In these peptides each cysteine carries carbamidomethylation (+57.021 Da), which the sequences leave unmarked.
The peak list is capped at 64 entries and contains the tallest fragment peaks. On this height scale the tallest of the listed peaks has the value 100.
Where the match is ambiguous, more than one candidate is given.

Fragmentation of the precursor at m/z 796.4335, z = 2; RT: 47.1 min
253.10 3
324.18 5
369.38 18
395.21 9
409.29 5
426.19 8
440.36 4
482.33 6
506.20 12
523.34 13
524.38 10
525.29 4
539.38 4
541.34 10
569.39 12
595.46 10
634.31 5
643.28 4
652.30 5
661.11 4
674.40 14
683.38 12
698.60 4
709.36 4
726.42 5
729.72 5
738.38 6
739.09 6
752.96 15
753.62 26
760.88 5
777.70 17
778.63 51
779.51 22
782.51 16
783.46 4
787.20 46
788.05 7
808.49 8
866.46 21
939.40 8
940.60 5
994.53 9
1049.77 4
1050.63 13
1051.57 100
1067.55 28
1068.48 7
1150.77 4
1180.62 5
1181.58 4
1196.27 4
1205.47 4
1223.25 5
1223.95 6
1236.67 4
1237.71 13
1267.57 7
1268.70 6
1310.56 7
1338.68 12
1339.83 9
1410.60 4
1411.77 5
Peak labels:
- 369.38: y3 +SEK[+6.0201]
- 482.33: y4 +I
- 569.39: y5 +S
- 866.46: y8 +APE
- 994.53: y9 +Q
- 1051.57: y10 +G
- 1150.77: y11 +V
- 1237.71: y12 +S
- 683.38: y13 2+ +Q
- 541.34: b5
- 726.42: b7 +GQ
- 674.40: y13-H2O 2+
- 523.34: b5-H2O
- 709.36: b7-NH3
- 1411.77: a14
- 787.20: p-H2O 2+
Best candidate: LLQSVGQAPESISEK[+6.0201], probability 99%
PTMs: a heavy SILAC label on K15
Formula: C62[13C]6H116N18O25
Matched intensity: 41%
Bond coverage: 9 of 14
Source protein: NEDD8-activating enzyme E1 regulatory subunit (Nae1, Q8VBW6)
Order taken from the database: A8-E10, S13-K15

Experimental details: Sampled organism(s): Mus musculus. The study asks which proteins are induced by TGFβ in the mouse pituitary cell line TtT/GF, which has folliculostellate and pericyte-like properties. SILAC was used: vehicle-treated cells in light medium were mixed with heavy-labelled cells treated with TGFβ or with the TGFβ receptor I inhibitor SB431542, in three experiments, with fractionated samples measured twice. Sample conditions: strain: TtT/GF; material: cultured cells; silac mix: vehicle (light) and TGFβ (heavy); fraction: fraction 4. Protein digestion was performed with trypsin. The measurements were made on LTQ Orbitrap. Fragment masses are of low resolution, good to about 0.5 m/z.